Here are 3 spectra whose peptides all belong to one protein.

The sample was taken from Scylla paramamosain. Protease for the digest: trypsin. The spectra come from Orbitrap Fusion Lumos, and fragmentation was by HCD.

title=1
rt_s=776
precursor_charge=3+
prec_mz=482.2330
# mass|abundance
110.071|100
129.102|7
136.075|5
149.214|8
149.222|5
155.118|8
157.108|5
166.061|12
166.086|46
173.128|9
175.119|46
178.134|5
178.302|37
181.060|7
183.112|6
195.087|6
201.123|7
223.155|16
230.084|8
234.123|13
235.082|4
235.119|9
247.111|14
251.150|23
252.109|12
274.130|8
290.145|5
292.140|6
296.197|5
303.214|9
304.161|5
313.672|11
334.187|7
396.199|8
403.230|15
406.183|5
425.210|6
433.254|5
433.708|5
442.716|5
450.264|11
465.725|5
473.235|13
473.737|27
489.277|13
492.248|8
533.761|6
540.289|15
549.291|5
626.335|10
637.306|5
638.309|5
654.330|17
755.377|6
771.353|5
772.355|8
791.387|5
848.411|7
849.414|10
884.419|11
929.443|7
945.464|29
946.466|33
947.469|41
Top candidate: NM(+15.99)SLVEEHGEKR [99%]
Annotated peaks:
imm H	110.07
y1-H2O	157.11
y1	175.12
y2	303.21
y5^2+	313.67
y7-H2O^2+	433.71
y7^2+	442.72
y4	489.28
y8^2+	492.25
y5	626.34
y6	755.38
y7	884.42

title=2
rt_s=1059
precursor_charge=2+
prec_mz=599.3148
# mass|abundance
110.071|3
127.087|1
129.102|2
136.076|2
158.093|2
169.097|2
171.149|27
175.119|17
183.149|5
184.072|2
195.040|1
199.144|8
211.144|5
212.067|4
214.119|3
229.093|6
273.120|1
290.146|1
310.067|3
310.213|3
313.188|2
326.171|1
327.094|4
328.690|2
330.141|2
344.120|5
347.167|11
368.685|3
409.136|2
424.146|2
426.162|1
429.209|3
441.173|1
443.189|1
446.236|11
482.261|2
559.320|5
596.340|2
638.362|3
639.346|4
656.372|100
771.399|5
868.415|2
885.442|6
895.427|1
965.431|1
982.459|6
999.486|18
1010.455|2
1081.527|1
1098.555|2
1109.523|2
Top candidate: VVNNDPIVGDR [99%]
Annotated peaks:
y1-NH3	158.09
a2	171.15
y1	175.12
internal PI-CO	183.15
b2	199.14
internal PI	211.14
internal VN	214.12
internal NN	229.09
y2-NH3	273.12
y2	290.15
internal PIV	310.21
b3	313.19
internal DPI	326.17
y6^2+	328.69
y3-NH3	330.14
internal NND	344.12
y3	347.17
y4-NH3	429.21
internal NNDP	441.17
internal VNND	443.19
y4	446.24
internal PIVGD	482.26
y5	559.32
y6-H2O	638.36
y6-NH3	639.35
y6	656.37
y7	771.40
y8-NH3	868.42
y8	885.44
y9-NH3	982.46
y9	999.49
y10-NH3	1081.53
y10	1098.56

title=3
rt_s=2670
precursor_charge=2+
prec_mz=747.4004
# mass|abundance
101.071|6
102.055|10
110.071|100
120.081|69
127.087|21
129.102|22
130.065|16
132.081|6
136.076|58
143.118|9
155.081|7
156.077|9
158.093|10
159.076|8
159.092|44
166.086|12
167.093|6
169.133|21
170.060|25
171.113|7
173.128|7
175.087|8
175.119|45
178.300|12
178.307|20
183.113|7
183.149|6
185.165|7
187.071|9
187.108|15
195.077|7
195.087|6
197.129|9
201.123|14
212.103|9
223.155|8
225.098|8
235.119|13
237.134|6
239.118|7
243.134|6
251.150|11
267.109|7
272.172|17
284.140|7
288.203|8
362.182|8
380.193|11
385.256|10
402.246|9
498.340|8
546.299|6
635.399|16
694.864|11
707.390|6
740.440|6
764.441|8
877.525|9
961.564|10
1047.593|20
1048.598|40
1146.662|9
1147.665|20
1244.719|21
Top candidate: WPVSM(+15.99)LEHILPR [99%]
Annotated peaks:
imm E	102.06
imm H	110.07
y1-NH3	158.09
imm W	159.09
y1	175.12
y2	272.17
b2	284.14
internal LEH-H2O	362.18
internal LEH	380.19
y3	385.26
y4	498.34
y5	635.40
y6	764.44
y7	877.53
y9-CH4SO	1047.59
y10-CH4SO	1146.66

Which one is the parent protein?
Alpha-1,4 glucan phosphorylase (O3P69_009645, A0AAW0SUC6).

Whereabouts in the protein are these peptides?
WPVSMLEHILPR (388-399), NMSLVEEHGEKR (428-439), VVNNDPIVGDR (630-640).

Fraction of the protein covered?
Coverage: 35 of 849 residues, 4%.